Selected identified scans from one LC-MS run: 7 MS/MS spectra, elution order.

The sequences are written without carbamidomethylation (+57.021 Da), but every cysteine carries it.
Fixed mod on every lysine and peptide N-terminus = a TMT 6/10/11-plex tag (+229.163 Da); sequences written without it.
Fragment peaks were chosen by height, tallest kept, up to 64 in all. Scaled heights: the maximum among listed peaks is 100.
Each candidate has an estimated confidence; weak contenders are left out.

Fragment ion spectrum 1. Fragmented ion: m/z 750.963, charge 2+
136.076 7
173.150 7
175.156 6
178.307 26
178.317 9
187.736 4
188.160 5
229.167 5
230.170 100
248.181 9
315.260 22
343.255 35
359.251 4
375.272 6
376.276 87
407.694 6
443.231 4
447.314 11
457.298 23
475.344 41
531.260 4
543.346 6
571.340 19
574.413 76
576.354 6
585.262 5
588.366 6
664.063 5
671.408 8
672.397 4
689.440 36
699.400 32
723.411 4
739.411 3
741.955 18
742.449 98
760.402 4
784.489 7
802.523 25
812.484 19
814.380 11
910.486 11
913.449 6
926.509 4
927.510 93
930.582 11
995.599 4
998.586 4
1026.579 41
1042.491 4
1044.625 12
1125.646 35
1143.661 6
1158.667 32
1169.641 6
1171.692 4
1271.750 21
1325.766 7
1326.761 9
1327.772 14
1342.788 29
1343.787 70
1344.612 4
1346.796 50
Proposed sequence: LNNQLDVVK
Match probability: 99%
Annotated peaks:
136.076 7 unknown
173.150 7 unknown
175.156 6 unknown
178.307 26 unknown
178.317 9 unknown
187.736 4 unknown
188.160 5 unknown
229.167 5 unknown
230.170 100 intact tag
248.181 9 unknown
315.260 22 a1
343.255 35 b1
359.251 4 y1-NH3
375.272 6 unknown
376.276 87 y1
407.694 6 unknown
443.231 4 unknown
447.314 11 unknown
457.298 23 b2
475.344 41 y2
531.260 4 unknown
543.346 6 a3
571.340 19 b3
574.413 76 y3
576.354 6 unknown
585.262 5 unknown
588.366 6 unknown
664.063 5 unknown
671.408 8 a4
672.397 4 unknown
689.440 36 y4
699.400 32 b4
723.411 4 unknown
739.411 3 unknown
741.955 18 p-H2O 2+
742.449 98 p-NH3 2+
760.402 4 unknown
784.489 7 a5
802.523 25 y5
812.484 19 b5
814.380 11 unknown
910.486 11 b6-NH3
913.449 6 unknown
926.509 4 unknown
927.510 93 b6
930.582 11 y6
995.599 4 unknown
998.586 4 a7
1026.579 41 b7
1042.491 4 unknown
1044.625 12 y7
1125.646 35 b8
1143.661 6 unknown
1158.667 32 y8
1169.641 6 unknown
1171.692 4 unknown
1271.750 21 unknown
1325.766 7 unknown
1326.761 9 unknown
1327.772 14 unknown
1342.788 29 unknown
1343.787 70 unknown
1344.612 4 unknown
1346.796 50 unknown

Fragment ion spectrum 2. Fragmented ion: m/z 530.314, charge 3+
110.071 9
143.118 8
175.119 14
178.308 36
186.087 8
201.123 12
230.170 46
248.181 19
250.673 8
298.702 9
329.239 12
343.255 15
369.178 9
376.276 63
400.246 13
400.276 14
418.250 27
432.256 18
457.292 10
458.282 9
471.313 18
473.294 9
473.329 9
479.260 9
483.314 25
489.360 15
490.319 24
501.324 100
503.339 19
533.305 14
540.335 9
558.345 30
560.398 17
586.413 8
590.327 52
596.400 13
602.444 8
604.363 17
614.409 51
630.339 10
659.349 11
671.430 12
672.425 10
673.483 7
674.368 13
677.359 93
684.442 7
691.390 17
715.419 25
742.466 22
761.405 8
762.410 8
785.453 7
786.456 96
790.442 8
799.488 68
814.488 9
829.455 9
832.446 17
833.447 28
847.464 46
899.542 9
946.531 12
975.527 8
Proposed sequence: VATIQGLSGTGSLR
Match probability: 99%
Annotated peaks:
110.071 9 unknown
143.118 8 unknown
175.119 14 y1
178.308 36 unknown
186.087 8 internal QG
201.123 12 internal LS
230.170 46 intact tag
248.181 19 unknown
250.673 8 unknown
298.702 9 unknown
329.239 12 b1
343.255 15 unknown
369.178 9 unknown
376.276 63 unknown
400.246 13 unknown
400.276 14 b2
418.250 27 unknown
432.256 18 y4
457.292 10 unknown
458.282 9 unknown
471.313 18 unknown
473.294 9 unknown
473.329 9 a3
479.260 9 y10-H2O 2+
483.314 25 b3-H2O
489.360 15 unknown
490.319 24 unknown
501.324 100 b3
503.339 19 unknown
533.305 14 y5
540.335 9 unknown
558.345 30 unknown
560.398 17 unknown
586.413 8 a4
590.327 52 y6
596.400 13 b4-H2O
602.444 8 unknown
604.363 17 unknown
614.409 51 b4
630.339 10 unknown
659.349 11 y7-H2O
671.430 12 unknown
672.425 10 unknown
673.483 7 unknown
674.368 13 unknown
677.359 93 y7
684.442 7 unknown
691.390 17 unknown
715.419 25 unknown
742.466 22 b5
761.405 8 unknown
762.410 8 unknown
785.453 7 unknown
786.456 96 unknown
790.442 8 y8
799.488 68 b6
814.488 9 unknown
829.455 9 y9-H2O
832.446 17 unknown
833.447 28 unknown
847.464 46 y9
899.542 9 unknown
946.531 12 unknown
975.527 8 y10

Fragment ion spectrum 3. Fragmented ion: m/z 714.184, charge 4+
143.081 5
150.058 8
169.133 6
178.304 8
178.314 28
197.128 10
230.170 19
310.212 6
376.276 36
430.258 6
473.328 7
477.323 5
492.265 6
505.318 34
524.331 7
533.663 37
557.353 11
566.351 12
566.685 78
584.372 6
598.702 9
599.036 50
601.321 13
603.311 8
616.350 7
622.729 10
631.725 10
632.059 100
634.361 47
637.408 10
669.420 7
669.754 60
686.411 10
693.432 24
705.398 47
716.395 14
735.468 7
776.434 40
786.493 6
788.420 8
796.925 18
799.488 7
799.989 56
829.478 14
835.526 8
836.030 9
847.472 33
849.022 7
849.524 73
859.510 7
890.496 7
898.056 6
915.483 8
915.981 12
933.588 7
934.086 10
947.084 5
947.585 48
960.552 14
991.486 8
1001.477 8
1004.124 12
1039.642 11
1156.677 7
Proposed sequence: KEEAKPVEVPVLAAAEEK
Match probability: 99%
Annotated peaks:
143.081 5 internal AA
150.058 8 unknown
169.133 6 internal PV-CO
178.304 8 unknown
178.314 28 unknown
197.128 10 internal PV
230.170 19 intact tag
310.212 6 internal PVL
376.276 36 y1
430.258 6 unknown
473.328 7 unknown
477.323 5 unknown
492.265 6 unknown
505.318 34 y2
524.331 7 unknown
533.663 37 b8 3+
557.353 11 unknown
566.351 12 unknown
566.685 78 b9 3+
584.372 6 unknown
598.702 9 unknown
599.036 50 b10 3+
601.321 13 unknown
603.311 8 unknown
616.350 7 y3-H2O
622.729 10 unknown
631.725 10 unknown
632.059 100 b11 3+
634.361 47 y3
637.408 10 b5 2+
669.420 7 unknown
669.754 60 b12 3+
686.411 10 unknown
693.432 24 b13 3+
705.398 47 y4
716.395 14 unknown
735.468 7 b7 2+
776.434 40 y5
786.493 6 unknown
788.420 8 unknown
796.925 18 unknown
799.488 7 unknown
799.989 56 b8 2+
829.478 14 unknown
835.526 8 unknown
836.030 9 unknown
847.472 33 y6
849.022 7 unknown
849.524 73 b9 2+
859.510 7 unknown
890.496 7 unknown
898.056 6 b10 2+
915.483 8 unknown
915.981 12 unknown
933.588 7 unknown
934.086 10 unknown
947.084 5 unknown
947.585 48 b11 2+
960.552 14 y7
991.486 8 unknown
1001.477 8 unknown
1004.124 12 b12 2+
1039.642 11 b13 2+
1156.677 7 y9

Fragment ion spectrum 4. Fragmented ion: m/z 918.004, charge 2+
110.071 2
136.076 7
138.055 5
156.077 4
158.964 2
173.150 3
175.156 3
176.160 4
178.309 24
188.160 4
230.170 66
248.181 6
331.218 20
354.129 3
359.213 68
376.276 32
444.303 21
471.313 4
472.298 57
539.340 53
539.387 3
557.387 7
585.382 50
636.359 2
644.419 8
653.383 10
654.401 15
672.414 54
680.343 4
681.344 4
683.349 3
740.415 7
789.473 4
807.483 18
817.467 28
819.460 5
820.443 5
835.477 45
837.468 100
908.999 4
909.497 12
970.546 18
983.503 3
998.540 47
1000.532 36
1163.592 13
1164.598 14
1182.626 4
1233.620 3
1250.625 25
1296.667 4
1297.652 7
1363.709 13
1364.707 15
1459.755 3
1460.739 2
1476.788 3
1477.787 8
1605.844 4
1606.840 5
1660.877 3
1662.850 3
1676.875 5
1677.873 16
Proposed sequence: EILSYYPSNYK
Match probability: 99%
Annotated peaks:
110.071 2 unknown
136.076 7 imm(Y)
138.055 5 unknown
156.077 4 unknown
158.964 2 unknown
173.150 3 unknown
175.156 3 unknown
176.160 4 unknown
178.309 24 unknown
188.160 4 unknown
230.170 66 intact tag
248.181 6 unknown
331.218 20 a1
354.129 3 unknown
359.213 68 b1
376.276 32 y1
444.303 21 a2
471.313 4 unknown
472.298 57 b2
539.340 53 y2
539.387 3 unknown
557.387 7 a3
585.382 50 b3
636.359 2 y3-NH3
644.419 8 a4
653.383 10 y3
654.401 15 b4-H2O
672.414 54 b4
680.343 4 unknown
681.344 4 unknown
683.349 3 unknown
740.415 7 y4
789.473 4 unknown
807.483 18 a5
817.467 28 b5-H2O
819.460 5 y5-H2O
820.443 5 y5-NH3
835.477 45 b5
837.468 100 y5
908.999 4 p-H2O 2+
909.497 12 p-NH3 2+
970.546 18 a6
983.503 3 y6-NH3
998.540 47 b6
1000.532 36 y6
1163.592 13 y7
1164.598 14 y7 M+1
1182.626 4 b8
1233.620 3 unknown
1250.625 25 y8
1296.667 4 b9
1297.652 7 unknown
1363.709 13 y9
1364.707 15 y9 M+1
1459.755 3 unknown
1460.739 2 unknown
1476.788 3 y10
1477.787 8 unknown
1605.844 4 unknown
1606.840 5 unknown
1660.877 3 unknown
1662.850 3 unknown
1676.875 5 unknown
1677.873 16 unknown

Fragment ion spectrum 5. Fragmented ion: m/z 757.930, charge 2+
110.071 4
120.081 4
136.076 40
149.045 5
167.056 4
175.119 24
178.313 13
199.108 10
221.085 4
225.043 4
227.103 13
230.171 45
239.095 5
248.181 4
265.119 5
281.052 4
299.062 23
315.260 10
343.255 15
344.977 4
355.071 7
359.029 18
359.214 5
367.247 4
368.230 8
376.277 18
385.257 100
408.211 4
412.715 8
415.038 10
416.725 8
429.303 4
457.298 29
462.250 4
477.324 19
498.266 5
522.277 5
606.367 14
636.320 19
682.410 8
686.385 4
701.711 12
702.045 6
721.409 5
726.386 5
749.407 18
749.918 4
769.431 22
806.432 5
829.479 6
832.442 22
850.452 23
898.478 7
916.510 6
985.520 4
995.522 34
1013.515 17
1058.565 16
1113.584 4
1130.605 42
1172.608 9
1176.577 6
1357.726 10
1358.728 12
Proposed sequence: LNPQFSVDPLR
Match probability: 99%
Annotated peaks:
110.071 4 unknown
120.081 4 imm(F)
136.076 40 unknown
149.045 5 unknown
167.056 4 unknown
175.119 24 y1
178.313 13 unknown
199.108 10 unknown
221.085 4 unknown
225.043 4 unknown
227.103 13 unknown
230.171 45 intact tag
239.095 5 unknown
248.181 4 unknown
265.119 5 unknown
281.052 4 unknown
299.062 23 unknown
315.260 10 a1
343.255 15 b1
344.977 4 unknown
355.071 7 unknown
359.029 18 unknown
359.214 5 unknown
367.247 4 y3-H2O
368.230 8 y3-NH3
376.277 18 unknown
385.257 100 y3
408.211 4 unknown
412.715 8 unknown
415.038 10 unknown
416.725 8 unknown
429.303 4 a2
457.298 29 b2
462.250 4 unknown
477.324 19 unknown
498.266 5 unknown
522.277 5 unknown
606.367 14 unknown
636.320 19 unknown
682.410 8 b4
686.385 4 y6
701.711 12 unknown
702.045 6 unknown
721.409 5 unknown
726.386 5 unknown
749.407 18 unknown
749.918 4 unknown
769.431 22 unknown
806.432 5 unknown
829.479 6 b5
832.442 22 unknown
850.452 23 unknown
898.478 7 unknown
916.510 6 b6
985.520 4 unknown
995.522 34 unknown
1013.515 17 unknown
1058.565 16 y9
1113.584 4 b8-NH3
1130.605 42 b8
1172.608 9 y10
1176.577 6 unknown
1357.726 10 unknown
1358.728 12 unknown

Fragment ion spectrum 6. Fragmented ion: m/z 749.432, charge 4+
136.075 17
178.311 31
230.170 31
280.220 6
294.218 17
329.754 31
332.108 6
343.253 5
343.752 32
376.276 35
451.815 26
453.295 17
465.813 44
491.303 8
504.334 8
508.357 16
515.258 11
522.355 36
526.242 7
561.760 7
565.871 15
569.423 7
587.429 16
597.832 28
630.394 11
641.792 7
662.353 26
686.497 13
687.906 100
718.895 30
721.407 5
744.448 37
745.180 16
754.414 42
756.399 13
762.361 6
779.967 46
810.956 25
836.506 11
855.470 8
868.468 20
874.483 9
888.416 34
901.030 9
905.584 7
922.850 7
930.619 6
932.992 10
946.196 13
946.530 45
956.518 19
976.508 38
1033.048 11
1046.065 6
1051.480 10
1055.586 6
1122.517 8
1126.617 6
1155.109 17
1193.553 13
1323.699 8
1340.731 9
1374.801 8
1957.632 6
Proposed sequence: KVPFISEDIALECEGKDK
Match probability: 99%
Annotated peaks:
136.075 17 unknown
178.311 31 unknown
230.170 31 intact tag
280.220 6 unknown
294.218 17 b1 2+
329.754 31 unknown
332.108 6 internal SED
343.253 5 unknown
343.752 32 b2 2+
376.276 35 y1
451.815 26 unknown
453.295 17 y4 2+
465.813 44 b4 2+
491.303 8 y2
504.334 8 unknown
508.357 16 unknown
515.258 11 unknown
522.355 36 b5 2+
526.242 7 unknown
561.760 7 unknown
565.871 15 b6 2+
569.423 7 unknown
587.429 16 b1
597.832 28 y6 2+
630.394 11 b7 2+
641.792 7 unknown
662.353 26 y7 2+
686.497 13 b2
687.906 100 b8 2+
718.895 30 y8 2+
721.407 5 unknown
744.448 37 b9 2+
745.180 16 p-NH3 4+
754.414 42 y9 2+
756.399 13 unknown
762.361 6 unknown
779.967 46 b10 2+
810.956 25 y10 2+
836.506 11 b11 2+
855.470 8 unknown
868.468 20 y11 2+
874.483 9 unknown
888.416 34 unknown
901.030 9 b12 2+
905.584 7 y4
922.850 7 unknown
930.619 6 b4
932.992 10 y12 2+
946.196 13 unknown
946.530 45 unknown
956.518 19 unknown
976.508 38 y13 2+
1033.048 11 y14 2+
1046.065 6 unknown
1051.480 10 unknown
1055.586 6 unknown
1122.517 8 unknown
1126.617 6 unknown
1155.109 17 y16 2+
1193.553 13 unknown
1323.699 8 y7
1340.731 9 unknown
1374.801 8 b8
1957.632 6 unknown
Likely also present: EEDGIDYAAVTVQLPGGER, 3+, precursor 750.05. Ions: y5 515.258, y7 756.399, y8 855.470, b6 888.416, y9 956.518, b7 1051.480, y10 1055.586, b8 1122.517, y11 1126.617, b9 1193.553

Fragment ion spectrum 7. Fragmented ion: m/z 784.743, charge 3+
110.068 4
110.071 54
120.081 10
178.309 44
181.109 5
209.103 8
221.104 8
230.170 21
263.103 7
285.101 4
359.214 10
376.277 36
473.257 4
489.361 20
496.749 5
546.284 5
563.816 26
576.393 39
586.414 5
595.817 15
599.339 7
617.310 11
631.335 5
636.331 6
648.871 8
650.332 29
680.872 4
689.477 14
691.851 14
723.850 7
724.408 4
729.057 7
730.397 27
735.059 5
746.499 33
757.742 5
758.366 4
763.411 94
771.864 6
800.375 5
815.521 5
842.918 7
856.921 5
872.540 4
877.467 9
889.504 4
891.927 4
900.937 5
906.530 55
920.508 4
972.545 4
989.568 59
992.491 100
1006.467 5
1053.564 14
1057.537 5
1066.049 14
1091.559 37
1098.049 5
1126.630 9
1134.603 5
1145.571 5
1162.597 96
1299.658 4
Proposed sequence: ENGSLFDVAHM[Oxidation]CGLSLK
Match probability: 99%
Annotated peaks:
110.068 4 unknown
110.071 54 imm(H)
120.081 10 imm(F)
178.309 44 unknown
181.109 5 internal AH-CO
209.103 8 internal AH
221.104 8 unknown
230.170 21 intact tag
263.103 7 internal FD
285.101 4 internal HM[Oxidation]
359.214 10 b1
376.277 36 y1
473.257 4 b2
489.361 20 y2
496.749 5 unknown
546.284 5 unknown
563.816 26 y8-CH4SO 2+
576.393 39 y3
586.414 5 unknown
595.817 15 y8 2+
599.339 7 y9-CH4SO 2+
617.310 11 b4
631.335 5 y9 2+
636.331 6 unknown
648.871 8 y10-CH4SO 2+
650.332 29 b10 2+
680.872 4 y10 2+
689.477 14 y4
691.851 14 unknown
723.850 7 b11 2+
724.408 4 unknown
729.057 7 unknown
730.397 27 b5
735.059 5 unknown
746.499 33 y5
757.742 5 unknown
758.366 4 unknown
763.411 94 p-CH4SO 3+
771.864 6 unknown
800.375 5 unknown
815.521 5 unknown
842.918 7 unknown
856.921 5 unknown
872.540 4 unknown
877.467 9 b6
889.504 4 y6-NH3
891.927 4 unknown
900.937 5 unknown
906.530 55 y6
920.508 4 unknown
972.545 4 unknown
989.568 59 y7-CH4SO
992.491 100 b7
1006.467 5 unknown
1053.564 14 y7
1057.537 5 unknown
1066.049 14 unknown
1091.559 37 b8
1098.049 5 unknown
1126.630 9 y8-CH4SO
1134.603 5 a9
1145.571 5 b9-NH3
1162.597 96 b9
1299.658 4 b10

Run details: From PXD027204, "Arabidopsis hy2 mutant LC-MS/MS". Organism(s): Arabidopsis thaliana. Sample details: strain: Col-4; material: seedlings; genotype: wild type; medium: half-strength Murashige and Skoog, 1% sucrose, agar; fraction: 5. Peptides were generated by digestion with trypsin. Spectra were acquired by HCD fragmentation; the instrument was Orbitrap Fusion Lumos.